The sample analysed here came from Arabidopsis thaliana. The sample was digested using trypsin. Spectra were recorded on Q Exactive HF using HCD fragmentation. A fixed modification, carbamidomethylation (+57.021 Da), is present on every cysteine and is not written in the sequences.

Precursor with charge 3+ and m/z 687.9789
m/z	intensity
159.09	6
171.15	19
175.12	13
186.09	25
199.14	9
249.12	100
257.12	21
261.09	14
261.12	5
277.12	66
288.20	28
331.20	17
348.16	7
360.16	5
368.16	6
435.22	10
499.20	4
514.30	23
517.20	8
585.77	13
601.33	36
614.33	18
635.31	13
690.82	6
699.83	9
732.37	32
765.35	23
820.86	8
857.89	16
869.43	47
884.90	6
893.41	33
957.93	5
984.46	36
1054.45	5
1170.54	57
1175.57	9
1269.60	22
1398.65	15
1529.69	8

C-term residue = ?
Residue: arginine (R).

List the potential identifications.
FEAGQMEVWDHMSPELR
Certainty: 99%
Other possibilities: none in contention

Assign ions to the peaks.
175.12: y1; 288.20: y2; 514.30: y4; 601.33: y5; 732.37: y6; 869.43: y7; 435.22: y7++; 984.46: y8; 1170.54: y9; 585.77: y9++; 1269.60: y10; 635.31: y10++; 1398.65: y11; 699.83: y11++; 1529.69: y12; 765.35: y12++; 857.89: y14++; 893.41: y15++; 957.93: y16++; 277.12: b2; 348.16: b3; 690.82: y11-H2O++; 820.86: y13-NH3++; 884.90: y15-NH3++; 249.12: a2; 186.09: int. GQ; 257.12: int. AGQ; 261.09: int. ME; 360.16: int. MEV; 159.09: immonium W

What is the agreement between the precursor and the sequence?
Error +3.1 ppm vs. calculated m/z 687.9768.

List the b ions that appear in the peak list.
b2 and b3.

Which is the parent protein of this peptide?
12S seed storage protein CRD (CRD, Q9ZWA9), residues 52 to 68; the same sequence is also encoded elsewhere (other genes: 2).